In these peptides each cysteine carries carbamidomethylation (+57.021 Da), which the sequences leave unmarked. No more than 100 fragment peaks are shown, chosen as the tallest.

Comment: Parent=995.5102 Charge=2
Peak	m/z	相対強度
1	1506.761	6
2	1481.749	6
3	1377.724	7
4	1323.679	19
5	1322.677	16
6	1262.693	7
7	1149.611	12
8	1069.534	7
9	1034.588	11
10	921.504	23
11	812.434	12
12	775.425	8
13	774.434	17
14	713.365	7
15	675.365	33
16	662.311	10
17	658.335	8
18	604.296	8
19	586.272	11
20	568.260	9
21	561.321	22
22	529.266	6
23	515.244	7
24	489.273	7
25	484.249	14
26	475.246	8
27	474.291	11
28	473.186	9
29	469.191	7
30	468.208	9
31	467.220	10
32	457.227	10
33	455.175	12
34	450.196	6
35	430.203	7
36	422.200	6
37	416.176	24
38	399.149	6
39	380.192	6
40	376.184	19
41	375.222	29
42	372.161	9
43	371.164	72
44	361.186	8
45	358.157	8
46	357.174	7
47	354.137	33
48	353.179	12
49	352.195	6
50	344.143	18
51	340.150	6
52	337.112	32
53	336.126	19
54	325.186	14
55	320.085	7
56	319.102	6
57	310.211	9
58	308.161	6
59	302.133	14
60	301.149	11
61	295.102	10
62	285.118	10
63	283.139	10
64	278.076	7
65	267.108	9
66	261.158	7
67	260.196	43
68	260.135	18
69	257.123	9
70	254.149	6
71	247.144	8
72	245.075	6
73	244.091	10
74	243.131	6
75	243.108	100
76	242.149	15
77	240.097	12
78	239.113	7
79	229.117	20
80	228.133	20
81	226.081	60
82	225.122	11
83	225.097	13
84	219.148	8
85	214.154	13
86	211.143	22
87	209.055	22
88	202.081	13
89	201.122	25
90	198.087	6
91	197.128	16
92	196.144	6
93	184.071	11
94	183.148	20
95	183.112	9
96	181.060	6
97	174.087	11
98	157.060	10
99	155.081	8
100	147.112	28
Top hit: NQQLQ[Deamidated]DLDLFVNSVDLK
Assignment confidence: weak
Not ruled out: NQQLQ[Deamidated]DLDIFVNSVDIK [weak]
Mass alone cannot separate the I and L versions.
Precursor neutral mass: 1989.006 Da
Ions assigned, taking the likeliest candidate:
mz,ion
243.108,b2+
371.164,b3+
226.081,b2-NH3+
260.196,y2+
354.137,b3-NH3+
675.365,y6+
375.222,y3+
147.112,y1+
416.176,internal NSVD
921.504,y8+
561.321,y5+
376.184,internal DLF
344.143,internal DLD
774.434,y7+
484.249,b4+
302.133,internal SVD
225.097,b2-H2O+
1149.611,y10+
1034.588,y9+
301.149,internal VNS
474.291,y4+
467.220,b4-NH3+
283.139,internal VNS-H2O
457.227,internal DLDL
473.186,internal Q[Deamidated]DLD
361.186,internal FVN
658.335,y6-NH3+
358.157,internal LQ[Deamidated]D
1377.724,y12+
1262.693,y11+
1506.761,y13+

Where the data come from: Enzymatic digestion was performed using trypsin. Precursors were fragmented using HCD.